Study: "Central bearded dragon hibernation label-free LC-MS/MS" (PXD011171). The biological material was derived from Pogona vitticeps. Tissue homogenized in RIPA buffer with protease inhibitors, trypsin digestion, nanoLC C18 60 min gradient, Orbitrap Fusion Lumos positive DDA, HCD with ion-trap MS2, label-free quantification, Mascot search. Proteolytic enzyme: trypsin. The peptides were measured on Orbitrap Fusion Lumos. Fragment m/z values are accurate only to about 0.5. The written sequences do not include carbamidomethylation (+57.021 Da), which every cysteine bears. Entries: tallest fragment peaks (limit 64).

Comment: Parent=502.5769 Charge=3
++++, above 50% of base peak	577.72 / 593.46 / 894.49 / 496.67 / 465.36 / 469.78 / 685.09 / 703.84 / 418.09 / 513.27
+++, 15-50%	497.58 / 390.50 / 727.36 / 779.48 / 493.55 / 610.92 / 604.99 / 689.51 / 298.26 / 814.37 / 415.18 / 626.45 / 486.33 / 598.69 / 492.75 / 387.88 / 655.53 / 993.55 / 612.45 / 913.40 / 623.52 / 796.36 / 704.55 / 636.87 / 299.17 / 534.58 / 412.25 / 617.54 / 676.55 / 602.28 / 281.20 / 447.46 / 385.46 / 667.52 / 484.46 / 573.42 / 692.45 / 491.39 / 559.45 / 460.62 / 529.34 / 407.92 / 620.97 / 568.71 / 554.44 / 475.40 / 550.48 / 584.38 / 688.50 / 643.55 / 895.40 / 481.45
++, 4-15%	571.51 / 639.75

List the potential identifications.
HCSQVDSVKGFGGK
Estimated confidence: near certain

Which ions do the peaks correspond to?
593.46 (y6), 894.49 (y9), 496.67 (parent-H2O+++), 465.36 (y5), 685.09 (y13++), 513.27 (b4), 390.50 (y8++), 727.36 (b6), 779.48 (y8), 604.99 (y12++), 298.26 (b2), 814.37 (b7), 993.55 (y10), 612.45 (b5), 913.40 (b8), 623.52 (b11++), 796.36 (b7-H2O), 692.45 (y7), 407.92 (b7++), 584.38 (a5), 895.40 (y9 isotope)

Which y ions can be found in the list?
y5, y6, y7, y8, y9, y10, y12 and y13.

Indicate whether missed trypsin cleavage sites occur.
The count is 1, after K9.